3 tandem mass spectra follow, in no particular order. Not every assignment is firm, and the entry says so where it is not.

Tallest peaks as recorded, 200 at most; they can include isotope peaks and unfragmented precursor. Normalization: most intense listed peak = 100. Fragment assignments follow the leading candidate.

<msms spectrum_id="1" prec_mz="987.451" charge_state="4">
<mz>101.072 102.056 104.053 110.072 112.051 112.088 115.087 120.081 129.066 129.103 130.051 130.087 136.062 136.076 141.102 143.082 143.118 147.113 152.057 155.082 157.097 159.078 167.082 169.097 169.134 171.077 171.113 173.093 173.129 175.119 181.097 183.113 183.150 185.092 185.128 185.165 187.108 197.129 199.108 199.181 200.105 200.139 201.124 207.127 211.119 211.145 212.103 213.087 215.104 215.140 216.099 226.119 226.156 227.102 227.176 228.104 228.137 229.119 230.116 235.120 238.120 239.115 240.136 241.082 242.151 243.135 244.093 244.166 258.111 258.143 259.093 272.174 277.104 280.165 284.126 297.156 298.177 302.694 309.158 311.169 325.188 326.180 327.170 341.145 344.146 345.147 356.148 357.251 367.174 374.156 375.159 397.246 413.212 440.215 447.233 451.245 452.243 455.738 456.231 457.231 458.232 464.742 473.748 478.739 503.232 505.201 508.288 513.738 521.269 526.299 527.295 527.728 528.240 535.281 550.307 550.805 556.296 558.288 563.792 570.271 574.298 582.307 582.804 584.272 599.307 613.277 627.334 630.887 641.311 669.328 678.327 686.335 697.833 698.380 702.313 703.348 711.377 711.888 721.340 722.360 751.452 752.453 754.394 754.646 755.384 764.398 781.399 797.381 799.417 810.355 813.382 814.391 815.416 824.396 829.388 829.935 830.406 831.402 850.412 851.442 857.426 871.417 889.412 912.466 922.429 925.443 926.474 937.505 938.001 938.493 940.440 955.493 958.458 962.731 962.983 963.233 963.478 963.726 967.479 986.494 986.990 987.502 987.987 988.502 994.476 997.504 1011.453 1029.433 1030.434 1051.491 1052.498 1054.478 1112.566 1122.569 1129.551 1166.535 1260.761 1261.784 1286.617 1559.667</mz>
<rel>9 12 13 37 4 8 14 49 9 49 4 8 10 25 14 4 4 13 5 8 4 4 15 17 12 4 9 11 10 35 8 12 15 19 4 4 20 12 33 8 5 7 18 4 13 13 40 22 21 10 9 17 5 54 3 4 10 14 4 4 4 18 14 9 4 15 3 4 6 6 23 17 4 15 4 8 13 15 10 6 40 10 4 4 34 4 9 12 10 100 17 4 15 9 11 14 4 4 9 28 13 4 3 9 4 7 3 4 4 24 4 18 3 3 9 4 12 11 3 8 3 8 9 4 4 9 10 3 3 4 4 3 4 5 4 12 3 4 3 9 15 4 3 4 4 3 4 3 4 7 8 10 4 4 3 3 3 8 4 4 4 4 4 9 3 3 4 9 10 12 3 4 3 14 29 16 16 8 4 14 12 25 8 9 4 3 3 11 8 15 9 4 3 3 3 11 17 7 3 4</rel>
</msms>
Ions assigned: 175.119 = y(1) +R, 447.233 = y(4) +SAN, 703.348 = y(6) +QQ, 831.402 = y(7) +Q, 994.476 = y(8) +Y, 1051.491 = y(9) +G, 527.728 = b(10)^2+, 584.272 = b(11)^2+ +I, 669.328 = b(13)^2+ +GL, 697.833 = b(14)^2+ +G, 721.340 = b(21)^3+, 889.412 = b(26)^3+, 211.119 = b(2)-NH3, 451.245 = b(5)-H3PO4, 722.360 = b(8)-H3PO4, 478.739 = b(10)-H3PO4^2+, 535.281 = b(11)-H3PO4^2+, 563.792 = b(12)-H3PO4^2+, 698.380 = b(15)-H3PO4^2+, 101.072 = imm Q, 104.053 = imm M, 110.072 = imm H, 112.088 = imm R-NH3, 136.076 = imm Y, 1052.498 = y(9) iso1
Sequence: ARPGS[Phospho]PSSPHIGLGVMSPTHDGGIYNDNGYQQQSANR isolated at M+1
Confidence: 40%
Runners-up: ARPGSPSS[Phospho]PHIGLGVMSPTHDGGIYNDNGYQQQSANR isolated at M+1, 10%; ARPGSPSS[Phospho]PHIGLGVMSPTHDGGIYNDN[Deamidated]GYQQQSANR, 5%; anything else, 45%

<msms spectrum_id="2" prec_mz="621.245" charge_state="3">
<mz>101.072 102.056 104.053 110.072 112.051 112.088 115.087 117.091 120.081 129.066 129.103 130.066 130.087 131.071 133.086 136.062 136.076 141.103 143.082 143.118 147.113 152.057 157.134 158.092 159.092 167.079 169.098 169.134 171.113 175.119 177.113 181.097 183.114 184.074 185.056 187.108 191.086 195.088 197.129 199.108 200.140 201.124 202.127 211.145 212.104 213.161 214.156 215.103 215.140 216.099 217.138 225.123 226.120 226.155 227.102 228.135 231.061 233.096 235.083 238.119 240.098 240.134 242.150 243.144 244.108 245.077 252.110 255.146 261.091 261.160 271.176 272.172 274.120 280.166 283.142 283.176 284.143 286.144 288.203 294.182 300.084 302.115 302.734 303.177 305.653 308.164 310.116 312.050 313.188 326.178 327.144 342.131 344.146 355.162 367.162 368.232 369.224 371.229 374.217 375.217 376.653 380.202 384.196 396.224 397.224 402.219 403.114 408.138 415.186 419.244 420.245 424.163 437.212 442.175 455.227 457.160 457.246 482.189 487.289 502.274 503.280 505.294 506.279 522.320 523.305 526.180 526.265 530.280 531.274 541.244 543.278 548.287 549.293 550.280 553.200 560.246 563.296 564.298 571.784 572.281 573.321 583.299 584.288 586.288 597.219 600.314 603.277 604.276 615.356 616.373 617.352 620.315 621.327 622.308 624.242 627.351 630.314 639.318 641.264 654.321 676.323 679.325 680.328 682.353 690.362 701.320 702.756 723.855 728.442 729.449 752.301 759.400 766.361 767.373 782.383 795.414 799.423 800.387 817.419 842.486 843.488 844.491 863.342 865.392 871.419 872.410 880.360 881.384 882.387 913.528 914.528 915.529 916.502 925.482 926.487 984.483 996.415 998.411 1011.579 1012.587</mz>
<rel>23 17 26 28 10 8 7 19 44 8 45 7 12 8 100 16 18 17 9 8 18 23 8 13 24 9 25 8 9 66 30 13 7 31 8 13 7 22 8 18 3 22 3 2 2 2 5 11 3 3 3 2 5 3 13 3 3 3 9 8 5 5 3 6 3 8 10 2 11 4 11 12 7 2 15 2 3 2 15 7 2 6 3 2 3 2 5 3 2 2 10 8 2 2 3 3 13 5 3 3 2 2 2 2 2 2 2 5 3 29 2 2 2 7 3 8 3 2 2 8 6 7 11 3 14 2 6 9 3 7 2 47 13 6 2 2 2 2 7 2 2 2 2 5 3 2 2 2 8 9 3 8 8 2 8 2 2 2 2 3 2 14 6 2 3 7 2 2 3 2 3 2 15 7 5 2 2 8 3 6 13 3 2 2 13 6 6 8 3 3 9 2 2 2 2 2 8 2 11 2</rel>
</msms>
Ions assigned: 175.119 = y(1) +R, 288.203 = y(2) +L, 419.244 = y(3) +M, 548.287 = y(4) +E, 679.325 = y(5) +M, 766.361 = y(6) +S, 881.384 = y(7) +D, 996.415 = y(8) +D, 215.103 = b(2) +VD, 158.092 = y(1)-NH3, 271.176 = y(2)-NH3, 402.219 = y(3)-NH3, 530.280 = y(4)-H2O, 541.244 = b(5)-H3PO4, 187.108 = a(2), 342.131 = int(PED), 457.160 = int(PEDD), 102.056 = imm E, 104.053 = imm M, 112.088 = imm R-NH3, 159.092 = imm W, 420.245 = y(3) iso1, 549.293 = y(4) iso1, 680.328 = y(5) iso1, 882.387 = y(7) iso1
Sequence: VDWGT[Phospho]PEDDSMEMLR isolated at M+1
Confidence: 99%
Runners-up: -

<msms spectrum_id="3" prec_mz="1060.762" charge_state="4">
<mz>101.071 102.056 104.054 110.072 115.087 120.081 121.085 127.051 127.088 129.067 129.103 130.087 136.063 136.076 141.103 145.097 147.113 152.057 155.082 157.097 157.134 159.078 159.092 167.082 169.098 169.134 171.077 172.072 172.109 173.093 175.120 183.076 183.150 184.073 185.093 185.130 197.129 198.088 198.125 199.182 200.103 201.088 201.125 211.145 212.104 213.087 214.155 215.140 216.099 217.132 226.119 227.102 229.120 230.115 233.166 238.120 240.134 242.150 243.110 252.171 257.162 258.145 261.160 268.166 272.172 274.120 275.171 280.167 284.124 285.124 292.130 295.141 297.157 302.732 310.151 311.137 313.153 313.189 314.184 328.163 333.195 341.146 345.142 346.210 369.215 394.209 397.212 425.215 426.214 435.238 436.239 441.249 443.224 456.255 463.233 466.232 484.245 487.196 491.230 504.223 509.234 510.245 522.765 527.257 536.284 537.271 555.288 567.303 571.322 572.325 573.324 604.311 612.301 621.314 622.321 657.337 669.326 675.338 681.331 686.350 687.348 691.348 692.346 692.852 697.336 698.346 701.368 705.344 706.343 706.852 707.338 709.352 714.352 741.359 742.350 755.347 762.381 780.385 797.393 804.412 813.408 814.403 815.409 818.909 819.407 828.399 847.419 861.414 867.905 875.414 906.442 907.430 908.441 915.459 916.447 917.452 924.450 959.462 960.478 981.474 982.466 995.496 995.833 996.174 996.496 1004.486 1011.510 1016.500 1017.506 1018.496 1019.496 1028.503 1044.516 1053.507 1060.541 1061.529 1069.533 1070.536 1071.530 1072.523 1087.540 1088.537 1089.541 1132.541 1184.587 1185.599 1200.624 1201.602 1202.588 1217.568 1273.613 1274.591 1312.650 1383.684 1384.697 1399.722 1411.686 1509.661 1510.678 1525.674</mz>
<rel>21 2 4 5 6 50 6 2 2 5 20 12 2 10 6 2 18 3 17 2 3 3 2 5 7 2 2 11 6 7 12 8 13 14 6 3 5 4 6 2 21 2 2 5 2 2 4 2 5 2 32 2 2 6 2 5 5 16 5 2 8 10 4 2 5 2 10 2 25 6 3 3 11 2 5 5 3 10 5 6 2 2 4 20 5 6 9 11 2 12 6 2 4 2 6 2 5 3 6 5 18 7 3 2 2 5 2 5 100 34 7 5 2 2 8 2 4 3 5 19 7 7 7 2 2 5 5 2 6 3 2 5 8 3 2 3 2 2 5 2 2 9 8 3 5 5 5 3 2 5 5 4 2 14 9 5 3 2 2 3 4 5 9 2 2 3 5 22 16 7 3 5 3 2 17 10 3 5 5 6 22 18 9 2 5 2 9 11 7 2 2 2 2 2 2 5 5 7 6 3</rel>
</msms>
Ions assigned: 147.113 = y(1) +K, 698.346 = y(11)^2+, 762.381 = y(12)^2+ +Q, 819.407 = y(13)^2+ +N, 129.103 = y(1)-H2O, 130.087 = y(1)-NH3, 101.071 = imm Q, 102.056 = imm E, 104.054 = imm M, 110.072 = imm H, 136.076 = imm Y, 159.092 = imm W
Sequence: HENM[Oxidation]QDLLLESIWRNTEYWQNQENREQLDNHIK
Confidence: 35%
Runners-up: anything else, 65%

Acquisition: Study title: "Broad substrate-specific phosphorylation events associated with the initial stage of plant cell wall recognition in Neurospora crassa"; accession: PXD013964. The sample comes from Neurospora crassa. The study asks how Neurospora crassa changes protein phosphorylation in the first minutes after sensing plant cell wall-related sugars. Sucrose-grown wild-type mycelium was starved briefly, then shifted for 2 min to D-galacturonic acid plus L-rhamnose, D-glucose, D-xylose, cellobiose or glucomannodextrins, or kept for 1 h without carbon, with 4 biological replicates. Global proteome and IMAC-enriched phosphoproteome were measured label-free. The proteins were cleaved with trypsin. Data were collected on Q Exactive.